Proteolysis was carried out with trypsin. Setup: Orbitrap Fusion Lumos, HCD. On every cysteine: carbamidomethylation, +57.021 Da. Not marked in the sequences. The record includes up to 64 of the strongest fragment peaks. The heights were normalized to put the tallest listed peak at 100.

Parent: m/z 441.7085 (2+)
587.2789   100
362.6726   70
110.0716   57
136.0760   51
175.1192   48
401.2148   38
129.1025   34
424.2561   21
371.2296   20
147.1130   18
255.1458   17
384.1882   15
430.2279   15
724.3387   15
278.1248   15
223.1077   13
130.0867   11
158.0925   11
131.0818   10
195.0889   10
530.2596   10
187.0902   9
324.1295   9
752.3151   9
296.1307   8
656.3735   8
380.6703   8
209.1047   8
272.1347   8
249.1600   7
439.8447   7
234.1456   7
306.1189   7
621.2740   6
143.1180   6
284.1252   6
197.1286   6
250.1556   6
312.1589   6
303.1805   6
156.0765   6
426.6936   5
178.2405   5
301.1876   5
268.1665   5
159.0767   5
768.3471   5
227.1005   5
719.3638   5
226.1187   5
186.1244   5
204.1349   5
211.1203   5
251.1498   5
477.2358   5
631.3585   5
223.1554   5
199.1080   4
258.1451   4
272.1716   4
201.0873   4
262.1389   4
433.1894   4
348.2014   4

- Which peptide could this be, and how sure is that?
  SAHGEPER [99%]

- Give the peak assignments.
  175.1192 (y_1) | 401.2148 (y_3) | 530.2596 (y_4) | 587.2789 (y_5) | 724.3387 (y_6) | 362.6726 (y_6++) | 159.0767 (b_2) | 158.0925 (y_1-NH3) | 384.1882 (y_3-NH3) | 278.1248 (b_3-H2O) | 131.0818 (a_2) | 433.1894 (p-NH3++) | 195.0889 (int HG) | 209.1047 (int AH) | 284.1252 (int GEP) | 306.1189 (int HGE-H2O) | 324.1295 (int HGE) | 110.0716 (imm(H))

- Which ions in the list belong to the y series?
  y1, y3, y4, y5 and y6.

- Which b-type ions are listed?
  b2.

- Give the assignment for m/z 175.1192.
  You are looking at y_1 at m/z 175.1192, which corresponds to the last residue (R), charge 1+.

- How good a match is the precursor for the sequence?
  Calc. m/z 441.7068, error +3.7 ppm.